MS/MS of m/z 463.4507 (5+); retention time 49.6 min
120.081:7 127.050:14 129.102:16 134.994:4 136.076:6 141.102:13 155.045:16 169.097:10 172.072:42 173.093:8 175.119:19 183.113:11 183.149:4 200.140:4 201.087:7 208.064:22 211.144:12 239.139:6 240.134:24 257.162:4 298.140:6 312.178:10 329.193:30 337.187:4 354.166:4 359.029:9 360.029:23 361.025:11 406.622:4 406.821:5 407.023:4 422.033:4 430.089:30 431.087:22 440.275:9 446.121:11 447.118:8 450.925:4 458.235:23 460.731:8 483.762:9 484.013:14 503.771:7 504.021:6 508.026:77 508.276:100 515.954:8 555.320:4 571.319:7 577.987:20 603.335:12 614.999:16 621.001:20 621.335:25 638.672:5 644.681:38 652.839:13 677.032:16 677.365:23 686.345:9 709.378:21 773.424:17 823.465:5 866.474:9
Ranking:
#1 GNLPAESVKILRDWMYKHR - 99%
Mods: none; Formula: C104H165N31O27S; Calculated mass: 2312.2212 Da; Precursor error: -1.8 ppm; Share of listed intensity explained: 37%; Backbone bonds with an ion: 13 of 18; Residues whose order the peaks leave open: G1-N2, S7-V8, L11-D13, W14-M15
Matched peaks:
ion	m/z
immonium Y	136.076
b2-NH3	155.045
b2	172.072
y1	175.119
a3	257.162
internal PAE	298.140
y2	312.178
y16⁵⁺	406.622
y16⁵⁺ isotope	406.821
y16⁵⁺ 2nd isotope	407.023
y3	440.275
y6²⁺	460.731
y11³⁺	515.954
y13³⁺	577.987
y4	603.335
y14³⁺	621.001
y14³⁺ isotope	621.335
y15³⁺	644.681
y9²⁺	652.839
y16³⁺	677.032
y16³⁺ isotope	677.365
y10²⁺	709.378
y11²⁺	773.424
y13²⁺	866.474

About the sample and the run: Derived from Homo sapiens. Proteins were proteolysed with trypsin. Tandem mass spectra were obtained by HCD.